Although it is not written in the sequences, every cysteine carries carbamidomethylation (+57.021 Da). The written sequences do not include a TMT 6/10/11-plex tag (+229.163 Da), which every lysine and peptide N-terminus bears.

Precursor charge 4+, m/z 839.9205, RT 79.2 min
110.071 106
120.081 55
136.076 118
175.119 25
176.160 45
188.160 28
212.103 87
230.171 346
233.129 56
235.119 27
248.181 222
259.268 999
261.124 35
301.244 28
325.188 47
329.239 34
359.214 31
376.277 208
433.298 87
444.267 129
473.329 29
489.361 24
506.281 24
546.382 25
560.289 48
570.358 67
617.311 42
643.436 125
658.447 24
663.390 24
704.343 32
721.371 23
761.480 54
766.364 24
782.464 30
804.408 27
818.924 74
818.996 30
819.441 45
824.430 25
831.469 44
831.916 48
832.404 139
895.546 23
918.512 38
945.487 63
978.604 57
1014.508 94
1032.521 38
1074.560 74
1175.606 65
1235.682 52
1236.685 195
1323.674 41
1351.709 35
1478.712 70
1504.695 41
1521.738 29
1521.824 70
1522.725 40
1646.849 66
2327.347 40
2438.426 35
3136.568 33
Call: GGTDGSQLSYM[+15.9949]GLPTPNIFTGGENFHGK
Assignment confidence: 0.99
Alternatives: nothing close
Modified residues: oxidation on M11
Formula: C142[13C]8H228N36[15N]2O47S
Theoretical neutral mass: 3355.6549 Da
Error: -0.6 ppm
Cleavages seen: 15 of 27
Protein: Peptidase T (pepT, P55179)
Residues: 356-383
Protein's organism: Bacillus subtilis
Identified fragments: immonium H (110.071), immonium F (120.081), immonium Y (136.076), intact tag (230.171), internal-PNI (325.188), y4++ (359.214), y1 (376.277), y2 (433.298), b4 (560.289), y3 (570.358), b5 (617.311), b6 (704.343), y18+++ (721.371), a7 (804.408), y5 (831.469), b7 (832.404), b8 (945.487), b9-H2O (1014.508), b9 (1032.521), y8 (1074.560), y9 (1175.606), y13 (1646.849)

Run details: Biological source: Bacillus subtilis PY79. The digesting enzyme was trypsin. The mass spectrometer used for acquisition was Orbitrap Fusion.